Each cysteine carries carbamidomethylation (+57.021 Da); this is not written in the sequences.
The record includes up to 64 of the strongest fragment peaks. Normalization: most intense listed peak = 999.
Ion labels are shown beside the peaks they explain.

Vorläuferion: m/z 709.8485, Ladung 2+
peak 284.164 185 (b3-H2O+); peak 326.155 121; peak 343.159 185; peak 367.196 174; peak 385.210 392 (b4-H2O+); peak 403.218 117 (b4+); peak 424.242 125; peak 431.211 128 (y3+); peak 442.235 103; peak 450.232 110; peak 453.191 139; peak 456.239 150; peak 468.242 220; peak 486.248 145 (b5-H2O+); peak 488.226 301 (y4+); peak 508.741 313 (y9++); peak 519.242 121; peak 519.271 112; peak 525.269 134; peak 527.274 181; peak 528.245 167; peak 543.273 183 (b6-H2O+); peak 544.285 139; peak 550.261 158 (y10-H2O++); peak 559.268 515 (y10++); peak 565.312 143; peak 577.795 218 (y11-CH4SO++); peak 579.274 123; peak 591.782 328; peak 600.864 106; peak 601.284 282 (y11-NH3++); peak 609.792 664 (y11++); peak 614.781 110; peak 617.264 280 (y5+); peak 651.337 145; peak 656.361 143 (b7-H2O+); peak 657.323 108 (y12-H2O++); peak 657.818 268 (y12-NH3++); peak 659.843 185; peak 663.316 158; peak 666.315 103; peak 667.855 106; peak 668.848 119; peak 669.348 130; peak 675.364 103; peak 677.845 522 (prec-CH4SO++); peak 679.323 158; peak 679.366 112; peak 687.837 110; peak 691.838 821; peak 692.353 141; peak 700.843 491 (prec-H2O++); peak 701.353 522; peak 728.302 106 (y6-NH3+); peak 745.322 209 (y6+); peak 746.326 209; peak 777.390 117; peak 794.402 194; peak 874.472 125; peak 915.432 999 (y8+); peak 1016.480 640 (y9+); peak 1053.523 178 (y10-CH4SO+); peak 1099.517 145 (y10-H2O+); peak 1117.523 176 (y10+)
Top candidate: SLTTTGIQEGHM(ox)K [firm]
Modifications: oxidation on M12
Formula: C58H99N17O22S
Precursor mass error: -3.3 ppm
Cleavages seen: 8 of 12
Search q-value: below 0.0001
Precursor neutral mass: 1417.682 Da
Residues the ladder does not order: S1-L2, G6-I7, H11-K13

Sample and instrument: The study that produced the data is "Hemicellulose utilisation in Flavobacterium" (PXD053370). The analysed material came from Flavobacterium sp. F52. Whole-cell proteomics of Flavobacterium strains grown on xyloglucan versus glucose as sole carbon source to identify the machinery for xyloglucan utilisation. Triplicate cultures were compared by label-free quantification, revealing an induced polysaccharide utilisation locus (XyGUL). Sample details: material: whole cells; medium: minimal A medium with glucose. Proteins were digested with trypsin. Spectrometer: Orbitrap Fusion.